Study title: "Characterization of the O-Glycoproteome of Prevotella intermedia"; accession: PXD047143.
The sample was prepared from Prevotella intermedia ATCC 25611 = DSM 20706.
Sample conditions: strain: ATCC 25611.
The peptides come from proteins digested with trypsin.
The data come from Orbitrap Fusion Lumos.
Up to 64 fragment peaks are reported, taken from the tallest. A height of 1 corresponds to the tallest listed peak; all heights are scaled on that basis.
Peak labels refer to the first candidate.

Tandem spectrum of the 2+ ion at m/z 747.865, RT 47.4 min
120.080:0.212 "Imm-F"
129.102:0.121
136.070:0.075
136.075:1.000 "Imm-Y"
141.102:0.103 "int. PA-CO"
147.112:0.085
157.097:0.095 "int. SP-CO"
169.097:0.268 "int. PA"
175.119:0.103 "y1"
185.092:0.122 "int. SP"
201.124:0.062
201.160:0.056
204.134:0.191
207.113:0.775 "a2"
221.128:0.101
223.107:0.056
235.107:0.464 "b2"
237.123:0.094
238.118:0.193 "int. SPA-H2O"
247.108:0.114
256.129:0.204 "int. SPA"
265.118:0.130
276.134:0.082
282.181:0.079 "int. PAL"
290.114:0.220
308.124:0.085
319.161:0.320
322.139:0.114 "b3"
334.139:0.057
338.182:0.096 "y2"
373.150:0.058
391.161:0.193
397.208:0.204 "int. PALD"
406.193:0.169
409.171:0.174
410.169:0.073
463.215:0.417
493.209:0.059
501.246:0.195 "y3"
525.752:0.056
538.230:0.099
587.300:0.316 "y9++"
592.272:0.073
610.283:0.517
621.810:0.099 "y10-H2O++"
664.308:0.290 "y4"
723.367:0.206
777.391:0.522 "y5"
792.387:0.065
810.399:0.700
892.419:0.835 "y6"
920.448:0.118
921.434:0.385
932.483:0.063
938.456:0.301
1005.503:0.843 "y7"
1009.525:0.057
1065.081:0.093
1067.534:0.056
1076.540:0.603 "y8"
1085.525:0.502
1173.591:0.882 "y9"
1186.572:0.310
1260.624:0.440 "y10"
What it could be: {"SFSPALDLYYYR": "50%", "SFSPAIDLYYYR": "50%"}
These differ only by I and L, which have the same mass.
Neutral mass: 1493.715 Da